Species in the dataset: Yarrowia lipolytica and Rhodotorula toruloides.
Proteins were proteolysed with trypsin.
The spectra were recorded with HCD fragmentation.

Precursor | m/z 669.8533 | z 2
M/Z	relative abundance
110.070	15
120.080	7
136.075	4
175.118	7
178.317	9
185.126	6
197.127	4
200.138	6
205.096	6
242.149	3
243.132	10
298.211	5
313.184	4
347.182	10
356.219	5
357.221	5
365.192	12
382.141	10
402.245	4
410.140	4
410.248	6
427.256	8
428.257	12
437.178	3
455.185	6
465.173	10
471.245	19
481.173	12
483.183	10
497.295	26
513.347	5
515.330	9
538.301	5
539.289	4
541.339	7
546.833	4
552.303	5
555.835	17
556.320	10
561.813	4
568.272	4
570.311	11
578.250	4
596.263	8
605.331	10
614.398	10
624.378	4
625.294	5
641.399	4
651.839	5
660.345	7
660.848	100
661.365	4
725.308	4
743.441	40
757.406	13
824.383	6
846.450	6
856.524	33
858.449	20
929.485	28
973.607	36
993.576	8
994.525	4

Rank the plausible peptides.
ESEHLEVLNLR, probability 99%

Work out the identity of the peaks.
175.118 y(1) | 402.245 y(3) | 515.330 y(4) | 614.398 y(5) | 743.441 y(6) | 856.524 y(7) | 993.576 y(8) | 497.295 y(8)++ | 561.813 y(9)++ | 605.331 y(10)++ | 483.183 b(4) | 596.263 b(5) | 725.308 b(6) | 824.383 b(7) | 465.173 b(4)-H2O | 578.250 b(5)-H2O | 455.185 a(4) | 568.272 a(5) | 660.848 parent-H2O++ | 243.132 int LE | 110.070 imm H

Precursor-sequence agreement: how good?
The calculated m/z equals 669.8542; accordingly, the error equals -1.4 ppm.